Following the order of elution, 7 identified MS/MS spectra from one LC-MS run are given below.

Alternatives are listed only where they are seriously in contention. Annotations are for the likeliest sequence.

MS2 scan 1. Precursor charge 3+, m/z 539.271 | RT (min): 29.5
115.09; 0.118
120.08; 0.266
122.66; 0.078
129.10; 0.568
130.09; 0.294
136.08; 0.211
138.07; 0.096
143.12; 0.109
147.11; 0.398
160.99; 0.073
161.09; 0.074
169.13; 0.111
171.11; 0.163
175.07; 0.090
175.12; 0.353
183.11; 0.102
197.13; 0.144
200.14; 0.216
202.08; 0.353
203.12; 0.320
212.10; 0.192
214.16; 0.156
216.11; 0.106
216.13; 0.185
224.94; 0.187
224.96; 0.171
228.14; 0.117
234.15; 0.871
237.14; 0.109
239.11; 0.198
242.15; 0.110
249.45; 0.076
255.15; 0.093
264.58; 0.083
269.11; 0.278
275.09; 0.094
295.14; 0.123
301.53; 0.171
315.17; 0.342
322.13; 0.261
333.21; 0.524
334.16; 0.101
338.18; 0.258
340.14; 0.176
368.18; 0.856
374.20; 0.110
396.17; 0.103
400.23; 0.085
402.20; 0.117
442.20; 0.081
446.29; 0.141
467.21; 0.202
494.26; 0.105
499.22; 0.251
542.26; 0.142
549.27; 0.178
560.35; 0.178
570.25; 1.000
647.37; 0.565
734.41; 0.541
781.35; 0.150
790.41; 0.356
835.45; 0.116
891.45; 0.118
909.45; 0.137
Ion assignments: 147.11 is y1 | 234.15 is y2 | 333.21 is y3 | 446.29 is y4 | 560.35 is y5 | 647.37 is y6 | 734.41 is y7 | 835.45 is y8 | 368.18 is b3 | 499.22 is b4 | 570.25 is b5 | 334.16 is b6++ | 781.35 is b7 | 129.10 is y1-H2O | 130.09 is y1-NH3 | 216.13 is y2-H2O | 203.12 is a2 | 542.26 is a5 | 175.07 is int. SS | 200.14 is int. NI-CO | 202.08 is int. SN | 212.10 is int. PN | 228.14 is int. NI | 237.14 is int. VH | 269.11 is int. HM | 315.17 is int. SNI | 340.14 is int. HMA | 402.20 is int. SSNI
Proposed peptide: MVHMAPNTSSNIVSK, 99%
Mods: none | Intensity explained: 63% | Residues whose order the peaks leave open: M1-H3

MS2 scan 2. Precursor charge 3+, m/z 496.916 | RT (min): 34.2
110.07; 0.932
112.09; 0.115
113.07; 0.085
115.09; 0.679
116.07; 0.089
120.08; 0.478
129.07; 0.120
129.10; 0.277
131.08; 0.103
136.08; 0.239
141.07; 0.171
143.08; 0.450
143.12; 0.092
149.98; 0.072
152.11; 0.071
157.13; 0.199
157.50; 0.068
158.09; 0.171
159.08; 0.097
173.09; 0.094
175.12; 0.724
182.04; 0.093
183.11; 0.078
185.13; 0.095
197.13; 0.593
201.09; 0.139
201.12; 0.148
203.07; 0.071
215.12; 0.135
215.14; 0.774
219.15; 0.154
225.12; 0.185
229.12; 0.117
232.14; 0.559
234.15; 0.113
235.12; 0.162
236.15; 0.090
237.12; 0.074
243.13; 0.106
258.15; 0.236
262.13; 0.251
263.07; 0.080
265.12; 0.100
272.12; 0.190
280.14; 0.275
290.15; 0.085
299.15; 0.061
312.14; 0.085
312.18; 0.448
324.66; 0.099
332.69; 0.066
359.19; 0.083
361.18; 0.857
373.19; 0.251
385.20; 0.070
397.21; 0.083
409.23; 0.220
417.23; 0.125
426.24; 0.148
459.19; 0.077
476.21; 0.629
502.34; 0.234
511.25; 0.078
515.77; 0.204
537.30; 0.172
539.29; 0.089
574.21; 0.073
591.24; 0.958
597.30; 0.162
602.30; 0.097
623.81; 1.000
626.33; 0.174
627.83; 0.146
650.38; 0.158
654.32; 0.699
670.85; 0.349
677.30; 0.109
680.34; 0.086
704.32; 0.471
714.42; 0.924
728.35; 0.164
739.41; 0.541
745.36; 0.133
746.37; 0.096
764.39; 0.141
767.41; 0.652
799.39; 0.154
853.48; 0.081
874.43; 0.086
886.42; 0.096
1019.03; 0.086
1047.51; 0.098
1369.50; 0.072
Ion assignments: 175.12 is y1 | 232.14 is y2 | 361.18 is y3 | 476.21 is y4 | 591.24 is y5 | 704.32 is y6 | 874.43 is y8 | 515.77 is y9++ | 623.81 is y11++ | 680.34 is y12++ | 243.13 is b2 | 158.09 is y1-NH3 | 215.12 is y2-NH3 | 459.19 is y4-NH3 | 574.21 is y5-NH3 | 799.39 is y7-H2O | 225.12 is b2-H2O | 597.30 is b5-H2O | 299.15 is b5-H2O++ | 654.32 is b6-H2O | 767.41 is b7-H2O | 215.14 is a2 | 373.19 is int. TDR | 112.09 is imm(R-NH3)
Proposed peptide: ELTDRGLLDDEGR, 99%
Mods: none | Intensity explained: 42% | Residues whose order the peaks leave open: T3-D4, G6-L7

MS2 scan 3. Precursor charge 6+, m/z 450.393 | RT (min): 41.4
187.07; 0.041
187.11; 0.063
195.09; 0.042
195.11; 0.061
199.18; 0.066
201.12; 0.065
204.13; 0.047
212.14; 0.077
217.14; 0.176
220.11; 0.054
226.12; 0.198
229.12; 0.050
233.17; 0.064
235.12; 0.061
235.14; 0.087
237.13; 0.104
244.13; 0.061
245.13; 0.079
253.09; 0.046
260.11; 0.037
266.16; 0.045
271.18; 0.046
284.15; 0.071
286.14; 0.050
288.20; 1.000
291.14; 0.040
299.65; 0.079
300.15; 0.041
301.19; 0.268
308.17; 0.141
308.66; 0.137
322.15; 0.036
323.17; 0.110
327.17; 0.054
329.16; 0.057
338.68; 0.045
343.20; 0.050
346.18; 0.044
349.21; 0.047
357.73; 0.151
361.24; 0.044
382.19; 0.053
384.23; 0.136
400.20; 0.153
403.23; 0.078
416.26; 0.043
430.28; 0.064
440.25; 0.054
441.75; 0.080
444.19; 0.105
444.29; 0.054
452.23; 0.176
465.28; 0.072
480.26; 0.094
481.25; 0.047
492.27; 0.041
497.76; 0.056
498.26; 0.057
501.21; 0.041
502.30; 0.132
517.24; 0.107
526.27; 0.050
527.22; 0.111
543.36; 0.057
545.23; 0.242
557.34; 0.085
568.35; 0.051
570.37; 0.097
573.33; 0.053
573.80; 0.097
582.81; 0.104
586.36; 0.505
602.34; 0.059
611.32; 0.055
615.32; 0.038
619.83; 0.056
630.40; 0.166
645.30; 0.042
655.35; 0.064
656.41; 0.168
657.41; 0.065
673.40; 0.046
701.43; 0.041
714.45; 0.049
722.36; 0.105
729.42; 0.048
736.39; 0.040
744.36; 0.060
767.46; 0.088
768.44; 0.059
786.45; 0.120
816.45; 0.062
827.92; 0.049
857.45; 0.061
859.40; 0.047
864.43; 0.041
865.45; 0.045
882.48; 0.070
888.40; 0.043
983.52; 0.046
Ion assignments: 288.20 is y2 | 403.23 is y3 | 502.30 is y4 | 630.40 is y5 | 767.46 is y6 | 384.23 is y6++ | 882.48 is y7 | 983.52 is y8 | 492.27 is y8++ | 573.80 is y9++ | 827.92 is y13++ | 329.16 is b3 | 444.19 is b4 | 545.23 is b5 | 271.18 is y2-NH3 | 865.45 is y7-NH3 | 722.36 is y11-NH3++ | 527.22 is b5-H2O | 517.24 is a5 | 323.17 is int. PPQ | 400.20 is int. YVH
Proposed peptide: DGRDTVYVHPPQWYTDHKVDLR, 99%
Mods: none | Intensity explained: 33% | Residues whose order the peaks leave open: D1-R3, V6-H9, P10-W13, L21-R22
Likely interfering peptide: GTFIIDKEGIVR [z=3] - 444.29 is y4 | 573.33 is y5 | 701.43 is y6 | 816.45 is y7

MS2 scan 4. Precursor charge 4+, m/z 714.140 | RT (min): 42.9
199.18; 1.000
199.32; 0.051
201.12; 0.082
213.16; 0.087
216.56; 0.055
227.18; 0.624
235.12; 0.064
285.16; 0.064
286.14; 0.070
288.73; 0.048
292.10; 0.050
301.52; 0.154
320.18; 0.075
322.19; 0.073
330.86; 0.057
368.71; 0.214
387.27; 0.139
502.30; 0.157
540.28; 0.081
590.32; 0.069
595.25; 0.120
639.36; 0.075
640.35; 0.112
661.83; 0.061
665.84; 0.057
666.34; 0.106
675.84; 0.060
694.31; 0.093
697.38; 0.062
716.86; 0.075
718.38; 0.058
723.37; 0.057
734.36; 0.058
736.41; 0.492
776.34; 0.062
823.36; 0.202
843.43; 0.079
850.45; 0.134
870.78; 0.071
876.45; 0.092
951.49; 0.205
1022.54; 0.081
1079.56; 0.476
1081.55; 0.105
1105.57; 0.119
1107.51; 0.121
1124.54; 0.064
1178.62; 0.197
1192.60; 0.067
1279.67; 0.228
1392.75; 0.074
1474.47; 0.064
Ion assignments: 387.27 is y3 | 502.30 is y4 | 639.36 is y5 | 320.18 is y5++ | 736.41 is y6 | 368.71 is y6++ | 850.45 is y7 | 951.49 is y8 | 1022.54 is y9 | 1079.56 is y10 | 540.28 is y10++ | 1178.62 is y11 | 1279.67 is y12 | 640.35 is y12++ | 1392.75 is y13 | 843.43 is y24+++ | 876.45 is y25+++ | 227.18 is b2 | 666.34 is b7-H2O | 199.18 is a2 | 201.12 is int. TV | 213.16 is int. LV | 235.12 is int. PH | 285.16 is int. VGQ | 286.14 is int. VGE
Proposed peptide: LLVGEGDHVEVGQKLTVGATNPHDVLR, 95%
Mods: none | Intensity explained: 70% | Residues whose order the peaks leave open: G4-K14, V25-R27

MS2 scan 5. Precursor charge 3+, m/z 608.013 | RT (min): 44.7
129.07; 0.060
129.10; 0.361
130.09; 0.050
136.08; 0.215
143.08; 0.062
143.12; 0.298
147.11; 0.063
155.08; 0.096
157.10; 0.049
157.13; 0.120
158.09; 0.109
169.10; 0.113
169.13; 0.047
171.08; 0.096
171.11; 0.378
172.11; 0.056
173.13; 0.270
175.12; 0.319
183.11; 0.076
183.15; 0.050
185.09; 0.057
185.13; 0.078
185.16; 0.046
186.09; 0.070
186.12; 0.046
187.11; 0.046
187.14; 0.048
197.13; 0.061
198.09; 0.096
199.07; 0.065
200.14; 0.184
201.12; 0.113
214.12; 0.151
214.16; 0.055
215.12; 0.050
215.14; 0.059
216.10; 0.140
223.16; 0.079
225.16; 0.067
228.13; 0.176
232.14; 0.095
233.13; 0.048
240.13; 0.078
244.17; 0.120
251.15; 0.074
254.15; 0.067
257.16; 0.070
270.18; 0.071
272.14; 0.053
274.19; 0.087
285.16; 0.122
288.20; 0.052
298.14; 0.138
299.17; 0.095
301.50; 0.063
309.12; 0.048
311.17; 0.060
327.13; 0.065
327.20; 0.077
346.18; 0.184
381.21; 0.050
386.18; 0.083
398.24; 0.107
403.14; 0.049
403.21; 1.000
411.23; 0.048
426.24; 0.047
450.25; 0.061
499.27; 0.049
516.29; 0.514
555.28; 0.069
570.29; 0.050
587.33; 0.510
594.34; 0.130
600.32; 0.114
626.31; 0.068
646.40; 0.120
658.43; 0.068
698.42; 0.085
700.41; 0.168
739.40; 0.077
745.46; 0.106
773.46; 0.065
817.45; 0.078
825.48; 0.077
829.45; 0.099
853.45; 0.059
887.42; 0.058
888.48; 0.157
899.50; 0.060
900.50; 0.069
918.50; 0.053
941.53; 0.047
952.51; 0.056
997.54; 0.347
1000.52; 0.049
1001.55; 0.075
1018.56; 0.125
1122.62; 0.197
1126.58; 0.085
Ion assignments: 175.12 is y1 | 232.14 is y2 | 346.18 is y4 | 403.21 is y5 | 516.29 is y6 | 587.33 is y7 | 700.41 is y8 | 829.45 is y9 | 900.50 is y10 | 997.54 is y11 | 1126.58 is y12 | 171.11 is b2 | 270.18 is b3 | 825.48 is b8 | 1122.62 is b11 | 158.09 is y1-NH3 | 215.12 is y2-NH3 | 272.14 is y3-NH3 | 386.18 is y5-NH3 | 570.29 is y7-NH3 | 817.45 is y17-H2O++ | 143.12 is a2 | 157.13 is int. LA-CO | 169.10 is int. PA | 185.13 is int. LA | 186.12 is int. VN-CO | 200.14 is int. AK | 214.12 is int. VN | 285.16 is int. AVN | 298.14 is int. EPA | 327.20 is int. VNL | 398.24 is int. AVNL | 411.23 is int. PAEI | 426.24 is int. AKEP
Proposed peptide: VAVNLAKEPAEIALGGGGR, 99%
Mods: none | Intensity explained: 52% | Residues whose order the peaks leave open: V1-A2, N4-K7
Likely interfering peptide: GVAAGYPLVDVR [z=2] - 157.10 is b2 | 228.13 is b3 | 274.19 is y2 | 299.17 is b4 | 698.42 is y6 | 918.50 is y8

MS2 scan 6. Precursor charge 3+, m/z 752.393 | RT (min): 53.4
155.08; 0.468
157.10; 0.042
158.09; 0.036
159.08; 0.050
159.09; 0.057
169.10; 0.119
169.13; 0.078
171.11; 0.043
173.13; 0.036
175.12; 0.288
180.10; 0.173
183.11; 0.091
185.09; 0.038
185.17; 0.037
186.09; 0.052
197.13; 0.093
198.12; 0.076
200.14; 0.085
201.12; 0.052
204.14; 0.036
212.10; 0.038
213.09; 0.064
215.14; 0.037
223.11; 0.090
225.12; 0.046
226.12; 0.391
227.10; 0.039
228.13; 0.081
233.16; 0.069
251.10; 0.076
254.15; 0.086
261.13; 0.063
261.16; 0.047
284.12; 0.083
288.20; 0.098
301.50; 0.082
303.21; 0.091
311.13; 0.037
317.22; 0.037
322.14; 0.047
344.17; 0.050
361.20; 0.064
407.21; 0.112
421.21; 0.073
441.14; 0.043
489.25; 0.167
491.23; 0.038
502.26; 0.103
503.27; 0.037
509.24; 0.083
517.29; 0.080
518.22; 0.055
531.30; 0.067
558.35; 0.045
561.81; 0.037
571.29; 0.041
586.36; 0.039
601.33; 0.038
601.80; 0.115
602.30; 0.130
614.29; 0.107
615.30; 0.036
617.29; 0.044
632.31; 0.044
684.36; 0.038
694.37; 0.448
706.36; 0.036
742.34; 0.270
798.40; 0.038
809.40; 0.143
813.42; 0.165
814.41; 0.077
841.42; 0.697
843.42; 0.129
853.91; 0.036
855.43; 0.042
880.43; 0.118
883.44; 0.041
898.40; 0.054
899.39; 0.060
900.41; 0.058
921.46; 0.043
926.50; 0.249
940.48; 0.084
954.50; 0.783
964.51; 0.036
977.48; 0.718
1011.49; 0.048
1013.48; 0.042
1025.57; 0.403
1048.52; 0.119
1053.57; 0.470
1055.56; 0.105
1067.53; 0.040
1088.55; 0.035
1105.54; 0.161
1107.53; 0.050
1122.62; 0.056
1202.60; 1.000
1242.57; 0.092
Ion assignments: 175.12 is y1 | 361.20 is y2 | 531.30 is y4 | 694.37 is y5 | 809.40 is y6 | 880.43 is y7 | 977.48 is y8 | 489.25 is y8++ | 1048.52 is y9 | 1105.54 is y10 | 1202.60 is y11 | 601.80 is y11++ | 171.11 is b2 | 228.13 is b3 | 614.29 is b6 | 742.34 is b8 | 841.42 is b9 | 421.21 is b9++ | 954.50 is b10 | 1053.57 is b11 | 158.09 is y1-NH3 | 344.17 is y2-NH3 | 200.14 is a3 | 813.42 is a9 | 926.50 is a10 | 1025.57 is a11 | 155.08 is int. PG | 157.10 is int. VG | 169.10 is int. AP | 169.13 is int. VP-CO | 197.13 is int. VP | 226.12 is int. PGA | 254.15 is int. VPG | 284.12 is int. PAD | 509.24 is int. PGAPAD | 617.29 is int. PADYAV | 159.09 is imm(W) | 602.30 is y11++ isotope
Proposed peptide: AVGRDDAGVLVPGAPADYAVWR, 99%
Mods: none | Intensity explained: 71% | Residues whose order the peaks leave open: A1-V2, R4-D6, A7-G8, A19-V20

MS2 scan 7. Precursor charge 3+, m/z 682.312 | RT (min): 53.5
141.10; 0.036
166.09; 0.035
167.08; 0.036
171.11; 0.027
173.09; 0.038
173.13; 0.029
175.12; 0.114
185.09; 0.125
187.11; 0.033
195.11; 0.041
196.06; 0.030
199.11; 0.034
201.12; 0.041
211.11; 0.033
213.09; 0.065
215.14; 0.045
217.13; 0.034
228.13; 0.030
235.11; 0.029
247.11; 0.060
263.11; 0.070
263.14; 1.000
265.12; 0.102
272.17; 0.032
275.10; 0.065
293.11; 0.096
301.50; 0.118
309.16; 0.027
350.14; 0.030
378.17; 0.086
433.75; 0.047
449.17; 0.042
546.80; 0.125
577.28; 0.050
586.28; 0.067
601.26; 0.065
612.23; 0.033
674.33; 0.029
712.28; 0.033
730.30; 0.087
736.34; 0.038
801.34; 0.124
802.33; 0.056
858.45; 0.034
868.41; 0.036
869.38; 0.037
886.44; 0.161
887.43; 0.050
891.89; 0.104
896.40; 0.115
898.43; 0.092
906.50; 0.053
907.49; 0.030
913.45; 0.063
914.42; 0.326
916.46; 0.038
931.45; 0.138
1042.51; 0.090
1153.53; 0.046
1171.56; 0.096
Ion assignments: 166.09 is y1 | 263.14 is y2 | 378.17 is y3 | 601.26 is b5 | 730.30 is b6 | 801.34 is b7 | 914.42 is b8 | 1042.51 is b9 | 1171.56 is b10 | 586.28 is b10++ | 891.89 is b15++ | 235.11 is b4-NH3++ | 712.28 is b6-H2O | 896.40 is b8-H2O | 1153.53 is b10-H2O | 577.28 is b10-H2O++ | 173.09 is a2 | 185.09 is int. DP-CO | 213.09 is int. DP | 265.12 is int. EY-CO | 275.10 is int. EY-H2O | 293.11 is int. EY | 350.14 is int. YEG | 449.17 is int. EGFD
Proposed peptide: EAERDEALKEYEGFDPF, 99%
Mods: none | Intensity explained: 60% | Residues whose order the peaks leave open: E1-D5, Y11-F14

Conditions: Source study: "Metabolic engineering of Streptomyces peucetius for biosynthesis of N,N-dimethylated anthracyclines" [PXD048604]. Taxon: Streptomyces peucetius subsp. caesius. Enzyme: trypsin. Instrument: Q Exactive HF (fragmentation by HCD).